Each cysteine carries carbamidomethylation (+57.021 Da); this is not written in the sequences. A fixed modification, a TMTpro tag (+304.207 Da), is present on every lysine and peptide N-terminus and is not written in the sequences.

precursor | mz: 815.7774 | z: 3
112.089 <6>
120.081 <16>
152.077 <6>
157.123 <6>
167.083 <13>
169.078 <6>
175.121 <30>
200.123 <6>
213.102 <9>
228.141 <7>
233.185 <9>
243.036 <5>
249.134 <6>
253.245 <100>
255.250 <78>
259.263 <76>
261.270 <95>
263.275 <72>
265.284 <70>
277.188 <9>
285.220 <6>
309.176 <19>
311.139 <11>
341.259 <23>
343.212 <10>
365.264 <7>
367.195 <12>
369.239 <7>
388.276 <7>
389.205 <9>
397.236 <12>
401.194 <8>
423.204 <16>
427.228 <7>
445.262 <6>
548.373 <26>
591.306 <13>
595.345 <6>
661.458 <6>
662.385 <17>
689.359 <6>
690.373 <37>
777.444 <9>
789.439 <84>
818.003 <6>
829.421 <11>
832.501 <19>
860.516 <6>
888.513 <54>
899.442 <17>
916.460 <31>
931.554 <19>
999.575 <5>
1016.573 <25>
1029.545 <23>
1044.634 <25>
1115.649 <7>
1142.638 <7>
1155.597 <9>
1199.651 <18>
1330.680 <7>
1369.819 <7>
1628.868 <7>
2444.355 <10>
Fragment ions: 789.439 b5, 888.513 b6, 690.373 b4, 916.460 y8, 175.121 y1, 1016.573 b7, 1029.545 y9, 1199.651 y11, 899.442 y8-NH3, 662.385 a4, 591.306 b3, 829.421 y7, 1330.680 y12, 1142.638 y10, 427.228 internal-NQAL, 1115.649 b8, 860.516 a6
Leading candidate: NDGVVVQVMGLLSNNNQALR
Match probability: 0.99
Other possibilities: none found
Calculated mass: 2444.3130 Da | Backbone bonds with an ion: 12 of 19 | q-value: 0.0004 | Peptide ends: one end was not made by the enzyme | Residues the ladder does not order: N1-G3, N14-L19

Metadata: Species sampled: Cricetulus griseus. The sample: run type: fraction series; strain: CHO-K1 GS; material: cells; extract: tryptic peptides, high pH reversed-phase fraction; fraction: fraction 4. Digestion enzyme: trypsin. Tandem mass spectra were obtained on timsTOF Pro.